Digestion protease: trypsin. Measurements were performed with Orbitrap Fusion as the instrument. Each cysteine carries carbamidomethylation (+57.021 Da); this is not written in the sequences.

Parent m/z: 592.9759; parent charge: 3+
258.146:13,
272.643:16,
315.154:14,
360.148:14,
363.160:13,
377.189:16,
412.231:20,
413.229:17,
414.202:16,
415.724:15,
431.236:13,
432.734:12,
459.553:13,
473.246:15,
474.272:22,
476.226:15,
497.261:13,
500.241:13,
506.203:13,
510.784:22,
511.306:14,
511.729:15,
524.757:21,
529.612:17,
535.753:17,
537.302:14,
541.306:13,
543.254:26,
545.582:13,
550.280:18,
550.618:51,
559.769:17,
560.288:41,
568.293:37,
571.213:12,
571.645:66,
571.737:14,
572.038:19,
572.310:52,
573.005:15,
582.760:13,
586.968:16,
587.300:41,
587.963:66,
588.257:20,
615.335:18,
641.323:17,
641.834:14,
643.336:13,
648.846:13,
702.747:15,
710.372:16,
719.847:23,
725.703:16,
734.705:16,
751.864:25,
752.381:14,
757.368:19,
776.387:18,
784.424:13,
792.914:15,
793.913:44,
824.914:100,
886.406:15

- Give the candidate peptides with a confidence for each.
  KPIVM(ox)QGHLDMVHQK
Est. probability: 98%

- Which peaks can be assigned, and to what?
  258.146 y2-NH3; 412.231 y3; 510.784 b9^2+; 511.306 y4; 550.280 y14^3+; 568.293 b10^2+; 571.645 precursor-CH4SO^3+; 586.968 precursor-H2O^3+; 587.300 precursor-NH3^3+; 719.847 y12^2+; 757.368 y6; 776.387 y13^2+; 792.914 y14-CH4SO^2+; 824.914 y14^2+